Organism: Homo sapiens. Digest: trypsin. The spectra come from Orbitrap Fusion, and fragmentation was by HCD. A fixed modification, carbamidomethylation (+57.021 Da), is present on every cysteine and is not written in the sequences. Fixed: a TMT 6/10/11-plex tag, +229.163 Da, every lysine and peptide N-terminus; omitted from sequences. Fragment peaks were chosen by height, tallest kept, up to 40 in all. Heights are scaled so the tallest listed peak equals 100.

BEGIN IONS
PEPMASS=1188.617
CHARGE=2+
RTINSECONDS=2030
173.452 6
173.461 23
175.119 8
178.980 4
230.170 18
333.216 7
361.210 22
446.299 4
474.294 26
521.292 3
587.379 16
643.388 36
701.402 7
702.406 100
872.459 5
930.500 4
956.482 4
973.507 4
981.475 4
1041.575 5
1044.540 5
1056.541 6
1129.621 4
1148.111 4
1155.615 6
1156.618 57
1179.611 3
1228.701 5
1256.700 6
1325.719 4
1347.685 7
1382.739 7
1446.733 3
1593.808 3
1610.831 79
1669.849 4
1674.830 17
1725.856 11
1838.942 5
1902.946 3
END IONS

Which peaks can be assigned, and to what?
175.119 [y1 +R]; 643.388 [y6]; 872.459 [y8 +ND]; 973.507 [y9 +T]; 1446.733 [y14]; 1674.830 [y16 +PM]; 1902.946 [y18 +LD]; 361.210 [b1 +M]; 474.294 [b2 +L]; 587.379 [b3 +L]; 702.406 [b4 +D]; 930.500 [b6 +PM]; 1044.540 [b8 +GG]; 1256.700 [b10 +IV]; 956.482 [y9-17]; 1056.541 [y10-64]; 1155.615 [y11-64]; 1325.719 [y13-64]; 1382.739 [y14-64]; 1610.831 [y16-64]; 1725.856 [y17-64]; 1838.942 [y18-64]; 1669.849 [b14-64]; 333.216 [a1]; 446.299 [a2]; 1228.701 [a10]; 1156.618 [prec-64^2]; 1179.611 [prec-18^2]; 230.170 [intact tag]

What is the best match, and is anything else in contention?
MLLDPMGGIVM(ox)TNDGNAILR - confident, 99%

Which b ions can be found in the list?
b1, b2, b3, b4, b6, b8 and b10.

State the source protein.
T-complex protein 1 subunit gamma (CCT3, P49368), residues 49 to 68.

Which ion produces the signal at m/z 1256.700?
m/z 1256.700: b10, the first 10 residues (MLLDPMGGIV), charge 1+.